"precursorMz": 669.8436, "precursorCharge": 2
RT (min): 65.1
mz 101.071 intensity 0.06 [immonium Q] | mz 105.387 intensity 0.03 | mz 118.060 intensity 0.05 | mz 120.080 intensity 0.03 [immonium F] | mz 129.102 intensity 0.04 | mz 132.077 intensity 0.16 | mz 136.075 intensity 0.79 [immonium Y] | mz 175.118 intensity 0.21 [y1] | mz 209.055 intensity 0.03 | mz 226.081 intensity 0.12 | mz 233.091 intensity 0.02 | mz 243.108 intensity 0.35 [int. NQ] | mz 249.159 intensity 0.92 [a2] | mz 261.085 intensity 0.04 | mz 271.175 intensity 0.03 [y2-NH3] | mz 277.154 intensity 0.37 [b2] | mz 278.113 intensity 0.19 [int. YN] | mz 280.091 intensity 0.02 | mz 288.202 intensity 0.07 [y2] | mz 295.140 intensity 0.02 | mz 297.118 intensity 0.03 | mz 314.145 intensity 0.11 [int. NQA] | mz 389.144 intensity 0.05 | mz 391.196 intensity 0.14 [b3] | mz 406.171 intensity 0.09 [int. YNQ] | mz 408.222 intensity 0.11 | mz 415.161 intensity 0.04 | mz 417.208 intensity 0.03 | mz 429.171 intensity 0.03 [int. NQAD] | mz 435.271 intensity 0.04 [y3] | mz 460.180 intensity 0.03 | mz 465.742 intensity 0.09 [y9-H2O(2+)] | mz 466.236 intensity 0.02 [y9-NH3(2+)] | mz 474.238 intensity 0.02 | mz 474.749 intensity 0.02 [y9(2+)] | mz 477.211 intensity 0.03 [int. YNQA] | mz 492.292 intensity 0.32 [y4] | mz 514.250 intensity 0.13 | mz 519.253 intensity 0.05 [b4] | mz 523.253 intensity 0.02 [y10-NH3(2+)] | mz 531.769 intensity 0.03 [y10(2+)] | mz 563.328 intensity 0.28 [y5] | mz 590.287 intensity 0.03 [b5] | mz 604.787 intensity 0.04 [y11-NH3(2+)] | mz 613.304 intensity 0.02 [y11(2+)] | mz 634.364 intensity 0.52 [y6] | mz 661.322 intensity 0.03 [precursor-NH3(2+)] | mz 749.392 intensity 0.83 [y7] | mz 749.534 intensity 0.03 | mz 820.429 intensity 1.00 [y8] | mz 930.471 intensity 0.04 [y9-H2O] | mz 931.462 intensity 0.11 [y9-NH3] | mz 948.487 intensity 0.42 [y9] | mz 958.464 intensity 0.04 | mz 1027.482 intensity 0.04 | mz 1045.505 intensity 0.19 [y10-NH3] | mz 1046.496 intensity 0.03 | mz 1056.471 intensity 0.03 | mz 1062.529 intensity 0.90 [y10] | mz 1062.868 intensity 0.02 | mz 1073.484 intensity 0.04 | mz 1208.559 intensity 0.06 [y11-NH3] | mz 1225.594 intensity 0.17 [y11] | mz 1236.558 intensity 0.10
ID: IYNQADAAGFIR [99%]
Precursor mass error: -0.1 ppm
Intensity explained: 87%

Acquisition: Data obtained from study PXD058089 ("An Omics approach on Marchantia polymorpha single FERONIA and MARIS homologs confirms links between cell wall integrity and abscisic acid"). Source species: Marchantia polymorpha. The digesting enzyme was trypsin. Instrument: Q Exactive Plus; fragmentation: HCD.